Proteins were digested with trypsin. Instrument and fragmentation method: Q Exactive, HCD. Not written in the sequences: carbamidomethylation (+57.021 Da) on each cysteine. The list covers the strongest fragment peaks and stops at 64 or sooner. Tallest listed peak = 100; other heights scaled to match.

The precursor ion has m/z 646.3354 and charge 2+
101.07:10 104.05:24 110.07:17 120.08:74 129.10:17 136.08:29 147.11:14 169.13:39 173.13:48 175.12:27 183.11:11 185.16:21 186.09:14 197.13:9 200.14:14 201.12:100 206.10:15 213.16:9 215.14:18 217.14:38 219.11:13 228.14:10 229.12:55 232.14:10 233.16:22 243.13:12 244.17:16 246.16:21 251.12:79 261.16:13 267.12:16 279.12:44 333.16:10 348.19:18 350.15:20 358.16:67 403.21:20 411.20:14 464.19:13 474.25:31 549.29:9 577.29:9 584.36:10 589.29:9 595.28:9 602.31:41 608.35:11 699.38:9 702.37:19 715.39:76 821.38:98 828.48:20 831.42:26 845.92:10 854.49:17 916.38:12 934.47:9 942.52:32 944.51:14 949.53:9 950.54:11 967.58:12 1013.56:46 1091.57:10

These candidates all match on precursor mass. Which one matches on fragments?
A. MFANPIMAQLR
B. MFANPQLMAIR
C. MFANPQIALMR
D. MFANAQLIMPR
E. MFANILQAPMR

Best fit: E
Looking at matched b and y ions, we get 7 for A, 7 for B, 7 for C, 8 for D and 12 for E.

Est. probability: 99%
Assignments:
imm. Q	101.07
imm. M	104.05
imm. F	120.08
y1	175.12
a2	251.12
b2	279.12
int. FAN	333.16
b3	350.15
y3	403.21
b4	464.19
y4	474.25
b5	577.29
y5	602.31
y6	715.39
y7	828.48
y8	942.52
y9	1013.56
Looks chimeric with: SLFLELDANAAK (2+), giving y1 147.11, b2 201.12, b3 348.19, y6 589.29, y7 702.37, y8 831.42, y9 944.51, y10 1091.57